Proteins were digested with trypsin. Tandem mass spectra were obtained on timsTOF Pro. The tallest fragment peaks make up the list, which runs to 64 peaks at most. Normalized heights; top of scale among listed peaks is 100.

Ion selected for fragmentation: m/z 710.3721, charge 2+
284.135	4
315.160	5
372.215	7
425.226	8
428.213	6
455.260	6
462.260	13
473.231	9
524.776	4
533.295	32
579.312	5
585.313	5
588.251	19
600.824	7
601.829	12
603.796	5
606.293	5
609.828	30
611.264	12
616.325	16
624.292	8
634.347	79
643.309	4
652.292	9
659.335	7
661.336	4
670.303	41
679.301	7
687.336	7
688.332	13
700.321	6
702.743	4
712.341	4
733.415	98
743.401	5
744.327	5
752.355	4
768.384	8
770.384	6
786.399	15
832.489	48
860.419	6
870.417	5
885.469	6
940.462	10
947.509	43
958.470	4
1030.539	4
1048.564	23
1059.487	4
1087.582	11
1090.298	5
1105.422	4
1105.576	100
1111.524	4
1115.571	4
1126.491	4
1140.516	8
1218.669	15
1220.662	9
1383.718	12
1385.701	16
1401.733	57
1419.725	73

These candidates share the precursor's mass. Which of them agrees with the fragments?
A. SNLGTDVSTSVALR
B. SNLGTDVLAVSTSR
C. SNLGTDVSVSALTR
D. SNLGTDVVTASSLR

Answer: D (SNLGTDVVTASSLR). Ion types: b and y; matched: 12 for A, 12 for B, 12 for C and 17 for D.

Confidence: 99%
Ions assigned: b3 = 315.160 | y4 = 462.260 | b5 = 473.231 | y10++ = 524.776 | y5 = 533.295 | b6 = 588.251 | y12-H2O++ = 600.824 | y12++ = 609.828 | y6-H2O = 616.325 | y6 = 634.347 | a7 = 659.335 | b7-NH3 = 670.303 | b7 = 687.336 | y7 = 733.415 | b8-H2O = 768.384 | b8 = 786.399 | y8 = 832.489 | b9-NH3 = 870.417 | b10-H2O = 940.462 | y9 = 947.509 | b10 = 958.470 | y10-H2O = 1030.539 | y10 = 1048.564 | y11-H2O = 1087.582 | y11 = 1105.576 | y12 = 1218.669 | p = 1419.725